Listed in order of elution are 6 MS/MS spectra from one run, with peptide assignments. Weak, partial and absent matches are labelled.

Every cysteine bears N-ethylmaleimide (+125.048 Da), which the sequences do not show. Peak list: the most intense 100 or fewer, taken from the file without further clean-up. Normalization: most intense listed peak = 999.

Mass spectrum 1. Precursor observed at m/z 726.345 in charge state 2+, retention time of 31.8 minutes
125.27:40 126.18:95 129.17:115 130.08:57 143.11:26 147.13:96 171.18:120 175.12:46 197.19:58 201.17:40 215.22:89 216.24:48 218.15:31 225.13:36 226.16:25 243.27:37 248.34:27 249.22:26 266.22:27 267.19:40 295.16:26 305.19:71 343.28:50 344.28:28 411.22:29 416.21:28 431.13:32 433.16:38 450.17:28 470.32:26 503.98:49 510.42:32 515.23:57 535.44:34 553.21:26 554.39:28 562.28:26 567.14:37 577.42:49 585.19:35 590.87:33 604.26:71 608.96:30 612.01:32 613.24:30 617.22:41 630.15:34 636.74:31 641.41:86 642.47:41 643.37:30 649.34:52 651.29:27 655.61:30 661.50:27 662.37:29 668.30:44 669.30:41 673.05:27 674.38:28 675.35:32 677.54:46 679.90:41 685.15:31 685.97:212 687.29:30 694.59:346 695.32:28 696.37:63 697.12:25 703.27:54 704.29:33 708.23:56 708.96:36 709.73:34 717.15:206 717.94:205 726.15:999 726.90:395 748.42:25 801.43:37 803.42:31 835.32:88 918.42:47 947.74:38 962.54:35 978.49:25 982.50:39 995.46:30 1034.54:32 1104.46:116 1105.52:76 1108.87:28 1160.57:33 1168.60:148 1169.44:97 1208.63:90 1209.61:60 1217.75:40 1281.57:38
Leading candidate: [Acetyl]-KLGEM[Oxidation]WSEQSAK - fairly confident, 90%
Calculated mass: 1450.6762 Da
Intensity explained: 23%
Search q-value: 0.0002
Order not fixed by the main ion series: G3-E4
What each peak is:
  147.13 y1 +K
  218.15 y2 +A
  305.19 y3 +S
  433.16 y4 +Q
  562.28 y5 +E
  649.34 y6 +S
  835.32 y7 +W
  982.50 y8 +M[Oxidation]
  1168.60 y10 +GE
  1281.57 y11 +L
  641.41 y11^2
  171.18 b1 +[Acetyl]-K
  470.32 b4 +LGE
  617.22 b5 +M[Oxidation]
  803.42 b6 +W
  129.17 y1-H2O
  201.17 y2-NH3
  416.21 y4-NH3
  266.22 b2-H2O
  267.19 b2-NH3
  143.11 a1
  717.15 prec-H2O^2
  1169.44 y10 isotope

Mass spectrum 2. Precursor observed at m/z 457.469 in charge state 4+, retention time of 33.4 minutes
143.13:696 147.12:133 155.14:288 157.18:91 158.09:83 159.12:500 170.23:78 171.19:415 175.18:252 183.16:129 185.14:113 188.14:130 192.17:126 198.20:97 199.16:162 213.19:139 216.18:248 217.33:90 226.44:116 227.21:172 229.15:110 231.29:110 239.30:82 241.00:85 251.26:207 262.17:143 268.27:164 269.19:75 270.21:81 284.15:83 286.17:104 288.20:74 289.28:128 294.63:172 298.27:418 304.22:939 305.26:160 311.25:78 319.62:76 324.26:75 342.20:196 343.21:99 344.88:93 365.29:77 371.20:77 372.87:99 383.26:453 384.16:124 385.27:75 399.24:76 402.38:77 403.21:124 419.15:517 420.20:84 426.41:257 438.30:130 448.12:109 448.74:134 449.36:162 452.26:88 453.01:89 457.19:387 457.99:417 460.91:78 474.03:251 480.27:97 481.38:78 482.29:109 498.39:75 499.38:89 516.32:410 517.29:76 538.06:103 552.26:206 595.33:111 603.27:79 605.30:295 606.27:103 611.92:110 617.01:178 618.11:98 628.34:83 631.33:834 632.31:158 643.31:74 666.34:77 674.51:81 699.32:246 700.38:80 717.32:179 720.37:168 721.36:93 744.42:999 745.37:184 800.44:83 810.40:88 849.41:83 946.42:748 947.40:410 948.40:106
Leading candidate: [Delta:H(2)C(2)]-IKDPDASKPEDWDER - leaning, 80% or another sequence or form - doubtful, 20%
What each peak is:
  175.18 y1 +R
  304.22 y2 +E
  419.15 y3 +D
  605.30 y4 +W
  720.37 y5 +D
  849.41 y6 +E
  946.42 y7 +P
  538.06 y8^2 +K
  617.01 y10^2 +AS
  674.51 y11^2 +D
  268.27 b2 +[Delta:H(2)C(2)]-IK
  383.26 b3 +D
  192.17 b3^2
  480.27 b4 +P
  595.33 b5 +D
  298.27 b5^2
  666.34 b6 +A
  611.92 b11^2
  157.18 y1-H2O
  286.17 y2-H2O
  365.29 b3-H2O
  159.12 W immonium
  384.16 b3 isotope
  420.20 y3 isotope
  606.27 y4 isotope
  721.36 y5 isotope
  947.40 y7 isotope

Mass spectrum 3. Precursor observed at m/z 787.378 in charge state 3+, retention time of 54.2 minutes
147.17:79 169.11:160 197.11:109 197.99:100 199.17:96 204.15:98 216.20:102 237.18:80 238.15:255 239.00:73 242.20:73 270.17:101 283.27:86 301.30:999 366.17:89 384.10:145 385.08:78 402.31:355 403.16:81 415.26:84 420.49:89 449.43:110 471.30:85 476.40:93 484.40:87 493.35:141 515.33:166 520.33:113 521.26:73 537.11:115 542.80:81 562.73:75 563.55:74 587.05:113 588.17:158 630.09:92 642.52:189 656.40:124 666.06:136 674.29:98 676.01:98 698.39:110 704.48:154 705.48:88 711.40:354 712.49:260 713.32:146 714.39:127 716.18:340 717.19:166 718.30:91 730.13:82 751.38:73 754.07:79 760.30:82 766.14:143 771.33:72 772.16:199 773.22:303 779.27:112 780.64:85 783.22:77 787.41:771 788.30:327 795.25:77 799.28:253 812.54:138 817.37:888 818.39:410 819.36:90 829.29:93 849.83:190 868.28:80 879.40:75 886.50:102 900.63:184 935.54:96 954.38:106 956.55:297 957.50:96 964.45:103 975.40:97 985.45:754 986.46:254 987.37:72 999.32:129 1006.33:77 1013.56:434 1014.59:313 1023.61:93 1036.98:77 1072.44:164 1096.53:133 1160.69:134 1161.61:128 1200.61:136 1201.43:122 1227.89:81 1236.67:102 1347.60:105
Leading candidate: [Acetyl]-SRWDETPASQM[Oxidation]GGSTPVLTPGK - leaning, 70% or another sequence or form - doubtful, 30%
What each peak is:
  147.17 y1 +K
  204.15 y2 +G
  301.30 y3 +P
  402.31 y4 +T
  515.33 y5 +L
  711.40 y7 +PV
  812.54 y8 +T
  956.55 y10 +GS
  1013.56 y11 +G
  1160.69 y12 +M[Oxidation]
  716.18 b5
  817.37 b6 +T
  985.45 b8 +PA
  493.35 b8^2
  1072.44 b9 +S
  1200.61 b10 +Q
  1347.60 b11 +M[Oxidation]
  674.29 b11^2
  403.16 y4 isotope
  717.19 b5 isotope
  818.39 b6 isotope
  957.50 y10 isotope
  986.46 b8 isotope
  1014.59 y11 isotope
  1201.43 b10 isotope

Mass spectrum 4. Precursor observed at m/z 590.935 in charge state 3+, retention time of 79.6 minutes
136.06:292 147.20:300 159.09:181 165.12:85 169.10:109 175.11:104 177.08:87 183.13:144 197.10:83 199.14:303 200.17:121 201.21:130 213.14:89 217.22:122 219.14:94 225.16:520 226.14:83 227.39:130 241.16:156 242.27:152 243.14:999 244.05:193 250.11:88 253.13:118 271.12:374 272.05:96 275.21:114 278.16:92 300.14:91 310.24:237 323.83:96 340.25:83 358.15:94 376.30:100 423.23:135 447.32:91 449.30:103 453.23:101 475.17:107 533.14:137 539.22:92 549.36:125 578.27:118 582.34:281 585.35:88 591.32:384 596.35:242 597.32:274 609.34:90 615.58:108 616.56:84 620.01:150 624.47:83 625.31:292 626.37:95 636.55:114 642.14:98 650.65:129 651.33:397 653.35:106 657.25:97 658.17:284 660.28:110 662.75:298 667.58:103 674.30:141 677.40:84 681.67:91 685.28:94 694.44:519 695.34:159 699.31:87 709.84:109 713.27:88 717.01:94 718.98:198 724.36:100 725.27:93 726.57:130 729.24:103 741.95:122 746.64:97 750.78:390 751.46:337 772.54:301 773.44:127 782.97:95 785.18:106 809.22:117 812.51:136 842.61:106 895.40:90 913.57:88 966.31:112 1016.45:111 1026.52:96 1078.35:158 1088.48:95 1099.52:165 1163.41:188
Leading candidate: [Acetyl]-DLISHDEM[Oxidation]FSDIYK - fairly confident, 85% or another sequence or form - doubtful, 15%
Calculated mass: 1769.7818 Da
Intensity explained: 29%
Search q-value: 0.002
Order not fixed by the main ion series: D1-L2, S4-H5, D6-M8, S10-D11
What each peak is:
  147.20 y1 +K
  310.24 y2 +Y
  423.23 y3 +I
  625.31 y5 +SD
  772.54 y6 +F
  1163.41 y9 +DEM[Oxidation]
  582.34 y9^2
  694.44 y11^2 +SH
  750.78 y12^2 +I
  271.12 b2 +[Acetyl]-DL
  253.13 b2-H2O
  453.23 b4-H2O
  243.14 a2
  136.06 Y immonium
  626.37 y5 isotope
  773.44 y6 isotope

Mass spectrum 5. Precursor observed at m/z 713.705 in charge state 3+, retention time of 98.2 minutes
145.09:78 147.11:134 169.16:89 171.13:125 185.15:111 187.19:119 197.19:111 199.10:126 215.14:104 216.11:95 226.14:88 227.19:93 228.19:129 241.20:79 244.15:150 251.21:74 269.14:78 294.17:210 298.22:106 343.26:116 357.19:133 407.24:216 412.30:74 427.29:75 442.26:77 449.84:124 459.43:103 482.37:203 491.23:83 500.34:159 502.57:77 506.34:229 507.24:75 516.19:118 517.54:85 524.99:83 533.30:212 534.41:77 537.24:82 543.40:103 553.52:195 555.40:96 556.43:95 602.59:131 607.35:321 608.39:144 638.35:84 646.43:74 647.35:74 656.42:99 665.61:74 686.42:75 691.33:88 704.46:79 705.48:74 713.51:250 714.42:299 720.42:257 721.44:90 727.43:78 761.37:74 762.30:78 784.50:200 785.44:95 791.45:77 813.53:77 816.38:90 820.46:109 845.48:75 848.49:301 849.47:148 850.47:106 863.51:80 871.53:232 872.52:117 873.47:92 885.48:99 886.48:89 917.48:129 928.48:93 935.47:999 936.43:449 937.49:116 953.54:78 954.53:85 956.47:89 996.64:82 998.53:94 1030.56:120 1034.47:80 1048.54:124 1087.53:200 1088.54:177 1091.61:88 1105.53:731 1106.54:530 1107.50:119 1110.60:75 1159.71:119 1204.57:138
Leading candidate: KGEPVSAEDLGVSGALTVLM[Oxidation]K with a sodium ion in place of a proton (+21.982 Da) (unlocalised) - fairly confident, 90%
What each peak is:
  147.11 y1 +K
  294.17 y2 +M[Oxidation]
  407.24 y3 +L
  506.34 y4 +V
  607.35 y5 +T
  720.42 y6 +L
  791.45 y7 +A
  848.49 y8 +G
  1091.61 y11 +GVS
  533.30 b5
  691.33 b7 +SA
  820.46 b8 +E
  1048.54 b10 +DL
  524.99 b10^2
  1105.53 b11 +G
  553.52 b11^2
  1204.57 b12 +V
  646.43 b13^2 +S
  1087.53 b11-H2O
  169.16 b3^2 or b2-NH3
  917.48 y9-H2O or b9-H2O
  935.47 y9 or b9
  507.24 y4 isotope
  534.41 b5 isotope
  608.39 y5 isotope
  721.44 y6 isotope
  849.47 y8 isotope
  1106.54 b11 isotope

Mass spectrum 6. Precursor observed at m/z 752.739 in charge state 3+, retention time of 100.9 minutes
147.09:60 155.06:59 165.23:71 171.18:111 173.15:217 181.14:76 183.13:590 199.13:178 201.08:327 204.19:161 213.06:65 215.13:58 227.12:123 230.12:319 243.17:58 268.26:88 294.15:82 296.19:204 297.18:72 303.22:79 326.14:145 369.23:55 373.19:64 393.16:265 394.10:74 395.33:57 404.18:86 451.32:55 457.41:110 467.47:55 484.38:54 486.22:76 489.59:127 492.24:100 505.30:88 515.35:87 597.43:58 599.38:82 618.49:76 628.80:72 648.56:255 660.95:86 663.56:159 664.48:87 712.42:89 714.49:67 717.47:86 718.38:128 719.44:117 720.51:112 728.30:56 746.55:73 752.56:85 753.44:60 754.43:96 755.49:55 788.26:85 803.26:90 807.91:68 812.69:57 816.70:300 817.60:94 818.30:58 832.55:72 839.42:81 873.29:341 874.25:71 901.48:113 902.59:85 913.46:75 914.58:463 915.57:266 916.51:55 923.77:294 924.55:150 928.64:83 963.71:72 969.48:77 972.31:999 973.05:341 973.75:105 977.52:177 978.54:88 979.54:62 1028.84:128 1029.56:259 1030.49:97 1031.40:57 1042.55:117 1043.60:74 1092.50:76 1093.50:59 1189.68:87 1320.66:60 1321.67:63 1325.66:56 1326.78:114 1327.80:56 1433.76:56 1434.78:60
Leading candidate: [Acetyl]-ASLPTLGFTHFQPAQLTTVGK - leaning, 80% or another sequence or form - doubtful, 20%
What each peak is:
  147.09 y1 +K
  204.19 y2 +G
  303.22 y3 +V
  404.18 y4 +T
  505.30 y5 +T
  618.49 y6 +L
  746.55 y7 +Q
  914.58 y9 +PA
  1042.55 y10 +Q
  1189.68 y11 +F
  1326.78 y12 +H
  714.49 y13^2 +T
  788.26 y14^2 +F
  816.70 y15^2 +G
  873.29 y16^2 +L
  923.77 y17^2 +T
  972.31 y18^2 +P
  648.56 y18^3
  1028.84 y19^2 +L
  201.08 b2 +[Acetyl]-AS
  977.52 b18^2
  183.13 b2-H2O
  296.19 b3-H2O
  393.16 b4-H2O
  1325.66 b12-NH3
  173.15 a2
  597.43 a6
  394.10 b4-H2O isotope
  915.57 y9 isotope
  1043.60 y10 isotope
  1327.80 y12 isotope

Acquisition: The study's record names Homo sapiens and Mus musculus. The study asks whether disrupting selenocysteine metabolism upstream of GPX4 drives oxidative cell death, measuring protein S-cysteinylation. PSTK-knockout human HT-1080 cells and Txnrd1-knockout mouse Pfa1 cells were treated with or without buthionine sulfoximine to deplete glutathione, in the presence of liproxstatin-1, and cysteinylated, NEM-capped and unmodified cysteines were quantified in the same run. Sample conditions: extract: in-gel tryptic digest. The enzyme used for digestion was trypsin. Tandem mass spectra were obtained on Orbitrap Fusion Lumos by means of HCD fragmentation. MS2 resolution: low (0.5 m/z tolerance).